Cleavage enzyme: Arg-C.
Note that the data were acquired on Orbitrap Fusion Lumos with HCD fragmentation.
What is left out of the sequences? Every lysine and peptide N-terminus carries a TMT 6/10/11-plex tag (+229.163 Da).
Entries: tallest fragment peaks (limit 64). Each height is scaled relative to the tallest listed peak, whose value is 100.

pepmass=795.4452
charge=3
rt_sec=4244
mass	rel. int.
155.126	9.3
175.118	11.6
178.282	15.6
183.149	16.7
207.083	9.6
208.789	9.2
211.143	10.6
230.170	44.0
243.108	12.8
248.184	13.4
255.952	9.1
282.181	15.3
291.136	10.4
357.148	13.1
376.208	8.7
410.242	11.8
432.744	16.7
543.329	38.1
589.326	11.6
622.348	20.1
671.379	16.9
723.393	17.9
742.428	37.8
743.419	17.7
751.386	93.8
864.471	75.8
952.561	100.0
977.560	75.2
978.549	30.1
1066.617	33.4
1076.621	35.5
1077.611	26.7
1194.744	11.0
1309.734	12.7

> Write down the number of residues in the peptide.
A total of 19 residues.

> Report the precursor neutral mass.
The expression (m/z − 1.00728) × 3 evaluates to 2383.314 Da.

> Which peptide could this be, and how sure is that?
TYQELLVNQNPIAQPLASR - 99%

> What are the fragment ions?
y1 (175.118), intact tag (230.170), int. NQ (243.108), int. PIA (282.181), int. PIAQ (410.242), y5 (543.329), y11-NH3 2+ (589.326), b3 (622.348), y6 (671.379), a4 (723.393), y7 (742.428), b4 (751.386), b5 (864.471), y9 (952.561), b6 (977.560), y10 (1066.617), b7 (1076.621)

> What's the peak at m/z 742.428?
The ion at m/z 742.428 is y7, corresponding to the last 7 residues (AQPLASR), charge 1+.

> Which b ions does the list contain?
b3, b4, b5, b6 and b7.

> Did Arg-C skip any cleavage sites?
No site was missed.

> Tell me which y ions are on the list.
y1, y5, y6, y7, y9 and y10.